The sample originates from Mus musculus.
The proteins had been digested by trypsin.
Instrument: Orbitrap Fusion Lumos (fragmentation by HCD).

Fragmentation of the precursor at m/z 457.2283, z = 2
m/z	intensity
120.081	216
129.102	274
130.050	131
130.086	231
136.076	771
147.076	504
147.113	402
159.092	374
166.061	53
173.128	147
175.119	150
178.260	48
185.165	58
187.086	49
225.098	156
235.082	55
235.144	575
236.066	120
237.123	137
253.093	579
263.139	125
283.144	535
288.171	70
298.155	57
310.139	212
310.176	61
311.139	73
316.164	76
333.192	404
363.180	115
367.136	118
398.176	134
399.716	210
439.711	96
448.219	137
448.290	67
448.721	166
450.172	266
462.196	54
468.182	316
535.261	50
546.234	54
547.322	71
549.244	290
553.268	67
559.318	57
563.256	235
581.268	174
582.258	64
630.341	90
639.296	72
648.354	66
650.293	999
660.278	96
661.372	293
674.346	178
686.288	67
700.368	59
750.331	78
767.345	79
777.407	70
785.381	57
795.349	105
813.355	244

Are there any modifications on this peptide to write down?
Negative.

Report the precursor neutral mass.
912.442 Da, calculated as (m/z − 1.00728) × 2.

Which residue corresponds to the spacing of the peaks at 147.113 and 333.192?
The gap amounts to 186.079; the matching residue is tryptophan (W) at residue mass 186.079.

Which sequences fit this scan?
DHNTIWK
Reliability: 99%

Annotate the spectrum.
- 129.10: y(1)-H2O
- 130.09: y(1)-NH3
- 147.11: y(1)
- 159.09: imm. W
- 225.10: a(2)
- 235.08: b(2)-H2O
- 253.09: b(2)
- 316.16: y(2)-NH3
- 333.19: y(2)
- 367.14: b(3)
- 399.72: y(6)^2
- 448.72: precursor-NH3^2
- 450.17: b(4)-H2O
- 468.18: b(4)
- 547.32: y(4)
- 553.27: a(5)
- 563.26: b(5)-H2O
- 581.27: b(5)
- 661.37: y(5)
- 767.35: b(6)
Probable second peptide in the scan: VYTGEMGR [z=2] - y(1) 175.12, b(2) 263.14, y(3) 363.18, y(5) 549.24, y(6) 650.29, y(7) 813.36